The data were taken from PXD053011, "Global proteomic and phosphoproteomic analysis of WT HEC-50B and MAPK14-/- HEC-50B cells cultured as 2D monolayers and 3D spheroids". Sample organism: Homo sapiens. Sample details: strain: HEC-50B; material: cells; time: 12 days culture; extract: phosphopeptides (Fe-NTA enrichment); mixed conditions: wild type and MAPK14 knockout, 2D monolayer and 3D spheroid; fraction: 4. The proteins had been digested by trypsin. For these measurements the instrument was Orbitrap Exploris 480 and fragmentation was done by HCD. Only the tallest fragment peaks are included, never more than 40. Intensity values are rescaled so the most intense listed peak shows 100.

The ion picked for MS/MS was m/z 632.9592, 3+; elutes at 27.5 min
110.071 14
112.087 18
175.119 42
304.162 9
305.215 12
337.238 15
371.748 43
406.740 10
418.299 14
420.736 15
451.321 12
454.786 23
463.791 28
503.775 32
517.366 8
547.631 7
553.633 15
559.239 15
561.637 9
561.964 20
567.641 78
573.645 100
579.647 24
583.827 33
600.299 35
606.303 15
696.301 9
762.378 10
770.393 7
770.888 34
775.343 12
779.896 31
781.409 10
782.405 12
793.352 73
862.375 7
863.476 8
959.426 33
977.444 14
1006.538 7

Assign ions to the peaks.
y1 +R 175.119, y4 +SC(cam)H 559.239, y5 +H 696.301, y6 +P 793.352, b1 +(tmtpro)-L 418.299, b2 +V 517.366, b3^2+ +R 337.238, b4^2+ +S(ph) 420.736, y6-18 775.343, y7-98 862.375, y8-98 959.426, b4-98^2+ 371.748, b6-98 1006.538, b6-98^2+ 503.775, precursor-98^3+ 600.299, H immonium 110.071, R-17 immonium 112.087, tag ion 305.215

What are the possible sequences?
(tmtpro)-LVRS(ph)PS(ph)PHSC(cam)HR (prob. 0.99)